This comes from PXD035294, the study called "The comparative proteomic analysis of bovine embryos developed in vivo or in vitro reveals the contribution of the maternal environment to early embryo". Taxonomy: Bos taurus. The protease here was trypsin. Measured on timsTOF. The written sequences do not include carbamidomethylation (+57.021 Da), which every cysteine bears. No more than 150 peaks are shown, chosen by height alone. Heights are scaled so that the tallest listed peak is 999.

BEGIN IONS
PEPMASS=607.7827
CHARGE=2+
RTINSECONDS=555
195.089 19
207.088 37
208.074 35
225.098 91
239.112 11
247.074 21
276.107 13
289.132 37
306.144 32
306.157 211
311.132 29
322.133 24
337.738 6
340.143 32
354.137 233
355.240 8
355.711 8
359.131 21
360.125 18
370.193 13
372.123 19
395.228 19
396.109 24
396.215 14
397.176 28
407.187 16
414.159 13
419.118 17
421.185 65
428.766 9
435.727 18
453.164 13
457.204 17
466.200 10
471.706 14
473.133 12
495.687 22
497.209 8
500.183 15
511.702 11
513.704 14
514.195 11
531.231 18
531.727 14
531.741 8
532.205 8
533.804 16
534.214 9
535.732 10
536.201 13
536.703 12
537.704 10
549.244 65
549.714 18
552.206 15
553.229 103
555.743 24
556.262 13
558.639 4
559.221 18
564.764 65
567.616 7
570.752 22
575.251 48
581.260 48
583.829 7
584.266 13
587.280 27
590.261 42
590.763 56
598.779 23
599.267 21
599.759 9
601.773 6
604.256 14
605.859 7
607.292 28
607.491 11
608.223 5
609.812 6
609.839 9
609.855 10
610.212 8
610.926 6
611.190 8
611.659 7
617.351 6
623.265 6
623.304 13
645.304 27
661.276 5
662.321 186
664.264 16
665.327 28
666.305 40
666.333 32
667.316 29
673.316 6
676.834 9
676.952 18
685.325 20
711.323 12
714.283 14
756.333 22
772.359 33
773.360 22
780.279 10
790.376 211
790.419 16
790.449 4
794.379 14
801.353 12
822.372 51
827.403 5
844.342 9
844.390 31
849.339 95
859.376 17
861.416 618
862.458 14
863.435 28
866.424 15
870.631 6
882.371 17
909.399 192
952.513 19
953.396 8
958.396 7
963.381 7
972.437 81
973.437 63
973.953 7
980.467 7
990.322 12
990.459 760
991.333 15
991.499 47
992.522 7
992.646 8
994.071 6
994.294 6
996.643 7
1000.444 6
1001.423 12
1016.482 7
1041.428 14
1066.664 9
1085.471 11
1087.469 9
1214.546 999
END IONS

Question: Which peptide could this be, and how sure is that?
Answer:
1. SHEAQIQDMR, secure

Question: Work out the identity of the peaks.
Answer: 207.088 b2-H2O, 225.098 b2, 247.074 internal-DM, 289.132 y2-NH3, 306.157 y2, 354.137 b3, 421.185 y3, 466.200 internal-HEAQ, 531.231 y4-H2O, 532.205 y4-NH3, 536.201 b5-NH3, 549.244 y4, 553.229 b5, 555.743 y9-NH3++, 598.779 p-H2O++, 599.267 p-NH3++, 645.304 y5-NH3, 662.321 y5, 666.333 b6, 772.359 y6-H2O, 773.360 y6-H2O isotope, 790.376 y6, 794.379 b7, 844.390 y7-NH3, 861.416 y7, 909.399 b8, 972.437 y8-H2O, 973.437 y8-H2O isotope, 990.459 y8, 1214.546 p

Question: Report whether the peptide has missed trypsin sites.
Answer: None present.